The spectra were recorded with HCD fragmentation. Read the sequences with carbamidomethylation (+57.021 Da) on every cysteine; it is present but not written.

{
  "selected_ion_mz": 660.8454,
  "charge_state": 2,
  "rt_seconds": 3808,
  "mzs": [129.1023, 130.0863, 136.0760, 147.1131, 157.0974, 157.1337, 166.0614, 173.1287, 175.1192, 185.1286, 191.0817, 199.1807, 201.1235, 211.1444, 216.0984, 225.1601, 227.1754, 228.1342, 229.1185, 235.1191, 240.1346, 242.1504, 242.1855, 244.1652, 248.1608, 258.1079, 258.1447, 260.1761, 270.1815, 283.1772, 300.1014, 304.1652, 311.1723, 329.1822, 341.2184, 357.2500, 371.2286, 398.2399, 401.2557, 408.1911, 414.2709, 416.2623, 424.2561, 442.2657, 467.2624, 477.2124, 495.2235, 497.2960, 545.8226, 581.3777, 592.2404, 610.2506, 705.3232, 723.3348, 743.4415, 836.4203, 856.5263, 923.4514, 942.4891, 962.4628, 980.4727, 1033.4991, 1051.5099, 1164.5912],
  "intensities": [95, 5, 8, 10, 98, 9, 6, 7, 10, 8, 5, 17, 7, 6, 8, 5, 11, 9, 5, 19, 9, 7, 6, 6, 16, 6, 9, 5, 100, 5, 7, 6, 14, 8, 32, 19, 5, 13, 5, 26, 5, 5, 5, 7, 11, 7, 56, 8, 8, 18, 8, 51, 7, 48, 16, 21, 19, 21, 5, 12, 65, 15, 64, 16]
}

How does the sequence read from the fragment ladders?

The precursor ion at m/z 660.8454 carries charge 2+, so its neutral mass is 1319.676 Da.

y-ion ladder, read starting at the C-terminus, from H2O plus a proton (19.018):
y1 147.1131: +128.0953 = K
y2 248.1608: +101.0477 = T
y3 408.1911: +160.0303 = C(+57.02)
y4 495.2235: +87.0324 = S
y5 610.2506: +115.0271 = D
y6 723.3348: +113.0842 = L/I
y7 836.4203: +113.0855 = L/I
y8 923.4514: +87.0311 = S
y9 980.4727: +57.0213 = G
y10 1051.5099: +71.0372 = A
y11 1164.5912: +113.0813 = L/I
Step from the final y ion to the whole peptide (MH+): 156.09 = maybe R, or G + V; order not shown

In the b series, reading runs from the N-terminus and begins at a proton (1.007):
b 157.0974: +156.0901 = maybe R, or G + V; order not shown
b 270.1815: +113.0841 = L/I
b 341.2184: +71.0369 = A
b 398.2399: +57.0215 = G

So far the sequence reads <gap 156.0901>LAGSLLDSCTK, with masses in place of the unread parts. Any L could be I.

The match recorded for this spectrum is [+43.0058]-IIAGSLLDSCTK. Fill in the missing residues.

156.0901 Da is [+43.0058]-I, whose residues add up to 156.090.
Whole peptide: calculated 1319.676 Da, measured 1319.676.

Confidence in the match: confident
Fragment ions:
b2+	270.1815
b1+	157.0974
a1+	129.1023
y9+	980.4727
y10+	1051.5099
y4+	495.2235
y5+	610.2506
y6+	723.3348
b3+	341.2184
y3+	408.1911
y7+	836.4203
y8+	923.4514
LL-CO internal	199.1807
y11+	1164.5912
y2+	248.1608
y10-H2O+	1033.4991
b4+	398.2399
y9-H2O+	962.4628
LL internal	227.1754
b5-H2O+	467.2624
y1+	147.1131
GSL-H2O internal	240.1346
IA-CO internal	157.1337
GSL internal	258.1447
IA internal	185.1286
IAGS internal	329.1822
y5-H2O+	592.2404
AGS internal	216.0984
SL internal	201.1235
IAG internal	242.1504
y6-H2O+	705.3232
SL-CO internal	173.1287
y4-H2O+	477.2124
a2+	242.1855
LD internal	229.1185
GSLL internal	371.2286
y1-NH3+	130.0863